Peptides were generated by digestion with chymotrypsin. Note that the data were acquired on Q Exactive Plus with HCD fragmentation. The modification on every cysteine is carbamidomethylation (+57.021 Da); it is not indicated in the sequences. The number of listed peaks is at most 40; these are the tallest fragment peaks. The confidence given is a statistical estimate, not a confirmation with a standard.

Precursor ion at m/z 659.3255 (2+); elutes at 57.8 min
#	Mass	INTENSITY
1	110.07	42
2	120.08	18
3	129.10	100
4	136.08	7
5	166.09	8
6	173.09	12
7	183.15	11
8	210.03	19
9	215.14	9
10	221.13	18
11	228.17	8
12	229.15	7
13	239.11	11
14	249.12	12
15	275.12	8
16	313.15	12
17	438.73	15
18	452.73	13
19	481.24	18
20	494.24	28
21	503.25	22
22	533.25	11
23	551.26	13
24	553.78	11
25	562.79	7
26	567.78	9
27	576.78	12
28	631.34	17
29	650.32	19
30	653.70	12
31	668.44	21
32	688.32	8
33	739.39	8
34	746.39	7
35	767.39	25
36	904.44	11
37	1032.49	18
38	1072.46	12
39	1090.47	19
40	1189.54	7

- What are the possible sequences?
  KVCIEHHTFF (prob. 0.99)

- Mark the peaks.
  110.07 (imm(H)); 494.24 (b8-H2O²⁺); 767.39 (b6); 503.25 (b8²⁺); 650.32 (precursor-H2O²⁺); 1090.47 (y8); 221.13 (int(TF-CO)); 120.08 (imm(F)); 551.26 (y4); 452.73 (b7²⁺); 576.78 (b9²⁺); 249.12 (int(TF)); 1072.46 (y8-H2O); 313.15 (y2); 239.11 (int(HT)); 904.44 (b7); 533.25 (y4-H2O); 567.78 (b9-H2O²⁺); 688.32 (y5); 739.39 (a6); 228.17 (b2); 275.12 (int(HH)); 166.09 (y1); 1189.54 (y9)

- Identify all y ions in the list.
  y1, y2, y4, y5, y8 and y9.

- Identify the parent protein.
  Band 4.1-like protein 1 (EPB41L1, Q9H4G0), residues 365 to 374.

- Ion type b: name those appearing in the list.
  b2, b6, b7, b8 and b9.